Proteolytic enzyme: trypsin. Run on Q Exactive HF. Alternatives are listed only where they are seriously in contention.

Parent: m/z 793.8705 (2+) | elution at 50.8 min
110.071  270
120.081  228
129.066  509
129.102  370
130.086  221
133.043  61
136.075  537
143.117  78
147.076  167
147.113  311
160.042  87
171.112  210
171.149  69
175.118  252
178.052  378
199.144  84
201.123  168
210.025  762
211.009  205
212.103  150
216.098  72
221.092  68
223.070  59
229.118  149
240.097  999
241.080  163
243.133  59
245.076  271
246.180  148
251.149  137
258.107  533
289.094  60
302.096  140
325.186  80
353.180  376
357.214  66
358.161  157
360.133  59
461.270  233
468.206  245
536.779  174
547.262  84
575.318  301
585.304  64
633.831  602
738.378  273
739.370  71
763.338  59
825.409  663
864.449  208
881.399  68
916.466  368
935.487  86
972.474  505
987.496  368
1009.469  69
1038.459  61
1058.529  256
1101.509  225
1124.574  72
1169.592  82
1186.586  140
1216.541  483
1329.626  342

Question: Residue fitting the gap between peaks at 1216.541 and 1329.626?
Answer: That is a gap of 113.085, so it matches leucine or isoleucine (L/I) (residue mass 113.084).

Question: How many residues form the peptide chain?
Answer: Residues: 13.

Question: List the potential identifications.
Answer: EQLDEFSYNSQVK (prob. 0.99)

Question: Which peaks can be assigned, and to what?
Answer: 147.113 y1, 246.180 y2, 461.270 y4, 575.318 y5, 738.378 y6, 825.409 y7, 972.474 y8, 1101.509 y9, 1216.541 y10, 1329.626 y11, 258.107 b2, 129.102 y1-H2O, 130.086 y1-NH3, 357.214 y3-NH3, 240.097 b2-H2O, 241.080 b2-NH3, 353.180 b3-H2O, 468.206 b4-H2O, 201.123 internal-LD-CO, 216.098 internal-SQ, 229.118 internal-LD, 245.076 internal-DE, 358.161 internal-LDE, 120.081 immonium F, 136.075 immonium Y

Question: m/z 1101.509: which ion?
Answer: m/z 1101.509 is identified as y9, representing the last 9 residues (EFSYNSQVK), charge 1+.